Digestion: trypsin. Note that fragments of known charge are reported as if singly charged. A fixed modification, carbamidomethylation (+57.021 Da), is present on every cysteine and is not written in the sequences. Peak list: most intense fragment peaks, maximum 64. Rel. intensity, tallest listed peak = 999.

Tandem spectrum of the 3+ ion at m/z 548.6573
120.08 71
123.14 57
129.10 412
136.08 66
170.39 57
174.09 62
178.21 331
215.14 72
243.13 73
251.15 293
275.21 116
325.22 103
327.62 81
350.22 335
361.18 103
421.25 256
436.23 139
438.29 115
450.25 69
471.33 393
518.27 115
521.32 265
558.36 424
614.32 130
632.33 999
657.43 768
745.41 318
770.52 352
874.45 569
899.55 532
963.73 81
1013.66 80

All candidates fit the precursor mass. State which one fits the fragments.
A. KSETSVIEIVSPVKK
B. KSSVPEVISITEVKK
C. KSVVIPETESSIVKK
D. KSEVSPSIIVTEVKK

Candidate A. b and y ions matched: 9 for A, 1 for B, 1 for C and 1 for D.

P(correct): 0.99
Fragment ions: [(129.10, "y1-H2O"), (215.14, "int IE-CO"), (243.13, "int IE"), (275.21, "y2"), (325.22, "int PVK"), (471.33, "y4"), (558.36, "y5"), (614.32, "b6-H2O"), (632.33, "b6"), (657.43, "y6"), (745.41, "b7"), (770.52, "y7"), (874.45, "b8"), (899.55, "y8")]